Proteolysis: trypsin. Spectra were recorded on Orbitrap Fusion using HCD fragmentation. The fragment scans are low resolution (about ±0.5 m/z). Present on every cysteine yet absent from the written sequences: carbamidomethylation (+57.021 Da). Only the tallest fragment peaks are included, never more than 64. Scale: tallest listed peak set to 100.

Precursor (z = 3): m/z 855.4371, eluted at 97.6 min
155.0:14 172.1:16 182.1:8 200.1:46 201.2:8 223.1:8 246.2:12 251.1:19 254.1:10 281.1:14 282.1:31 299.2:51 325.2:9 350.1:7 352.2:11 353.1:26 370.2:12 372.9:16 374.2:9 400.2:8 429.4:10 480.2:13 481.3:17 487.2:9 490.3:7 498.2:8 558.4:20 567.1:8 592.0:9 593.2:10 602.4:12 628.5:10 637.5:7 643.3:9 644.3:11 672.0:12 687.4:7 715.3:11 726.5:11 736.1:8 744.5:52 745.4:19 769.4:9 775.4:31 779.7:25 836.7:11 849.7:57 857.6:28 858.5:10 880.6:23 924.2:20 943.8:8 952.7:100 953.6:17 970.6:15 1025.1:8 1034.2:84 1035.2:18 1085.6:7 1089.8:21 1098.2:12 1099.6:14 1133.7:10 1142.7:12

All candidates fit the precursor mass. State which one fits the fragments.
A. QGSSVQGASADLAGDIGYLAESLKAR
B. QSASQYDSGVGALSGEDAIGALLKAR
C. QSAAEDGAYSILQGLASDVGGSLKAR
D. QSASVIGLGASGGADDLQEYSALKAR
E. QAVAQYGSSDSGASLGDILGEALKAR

E, i.e. QAVAQYGSSDSGASLGDILGEALKAR.

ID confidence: 0.99
Peak assignments: a2 at 172.1, b2-H2O at 182.1, b2 at 200.1, y2 at 246.2, b3-H2O at 281.1, b3-NH3 at 282.1, b3 at 299.2, b4-H2O at 352.2, b4 at 370.2, y7 2+ at 372.9, y3 at 374.2, y8 2+ at 429.4, b5-H2O at 480.2, b5-NH3 at 481.3, b5 at 498.2, y5 at 558.4, y12 2+ at 628.5, b6-H2O at 643.3, b6-NH3 at 644.3, y13 2+ at 672.0, y6 at 687.4, y15 2+ at 736.1, y7 at 744.5, y7 iso1 at 745.4, y16 2+ at 779.7, p-H2O 3+ at 849.7, y8 at 857.6, y8 iso1 at 858.5, y18 2+ at 880.6, y19 2+ at 924.2, y20 2+ at 952.7, y9 at 970.6, y21 2+ at 1034.2, y10 at 1085.6, y22 2+ at 1098.2, y23 2+ at 1133.7, y11 at 1142.7